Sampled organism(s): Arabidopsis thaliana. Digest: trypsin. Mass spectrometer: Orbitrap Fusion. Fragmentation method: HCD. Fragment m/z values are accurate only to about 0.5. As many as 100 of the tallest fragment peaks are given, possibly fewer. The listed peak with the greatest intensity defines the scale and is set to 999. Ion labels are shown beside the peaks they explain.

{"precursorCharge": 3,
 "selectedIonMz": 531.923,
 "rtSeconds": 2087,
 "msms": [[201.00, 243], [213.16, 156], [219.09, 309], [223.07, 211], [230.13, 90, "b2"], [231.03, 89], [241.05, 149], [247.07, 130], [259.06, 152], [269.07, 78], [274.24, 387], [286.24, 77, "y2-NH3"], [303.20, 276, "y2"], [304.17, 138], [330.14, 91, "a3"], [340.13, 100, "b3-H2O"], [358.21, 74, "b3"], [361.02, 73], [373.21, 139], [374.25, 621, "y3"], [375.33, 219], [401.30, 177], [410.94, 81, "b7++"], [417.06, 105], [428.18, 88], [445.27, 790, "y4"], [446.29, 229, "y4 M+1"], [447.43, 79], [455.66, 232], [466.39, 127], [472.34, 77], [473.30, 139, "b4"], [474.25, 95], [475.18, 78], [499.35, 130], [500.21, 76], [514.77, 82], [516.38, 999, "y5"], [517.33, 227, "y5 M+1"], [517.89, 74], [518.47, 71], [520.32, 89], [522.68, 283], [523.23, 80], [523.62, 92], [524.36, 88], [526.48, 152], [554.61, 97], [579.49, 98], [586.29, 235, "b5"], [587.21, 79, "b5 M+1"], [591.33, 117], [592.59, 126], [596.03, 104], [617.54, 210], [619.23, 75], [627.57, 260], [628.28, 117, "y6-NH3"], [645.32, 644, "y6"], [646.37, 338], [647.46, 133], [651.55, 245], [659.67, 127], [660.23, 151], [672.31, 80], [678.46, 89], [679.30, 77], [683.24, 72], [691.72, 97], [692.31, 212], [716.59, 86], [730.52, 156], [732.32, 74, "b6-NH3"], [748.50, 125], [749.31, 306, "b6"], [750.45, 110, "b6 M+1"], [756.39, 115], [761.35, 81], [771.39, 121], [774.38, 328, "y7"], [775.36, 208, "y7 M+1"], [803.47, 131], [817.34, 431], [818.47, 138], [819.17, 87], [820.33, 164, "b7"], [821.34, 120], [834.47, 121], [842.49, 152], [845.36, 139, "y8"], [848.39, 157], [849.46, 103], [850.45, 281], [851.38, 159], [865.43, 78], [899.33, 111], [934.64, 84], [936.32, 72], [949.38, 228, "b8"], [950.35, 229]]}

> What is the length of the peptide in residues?
Number of residues: 14.

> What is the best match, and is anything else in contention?
DNKDLYAEEAAAQR (prob. 99%)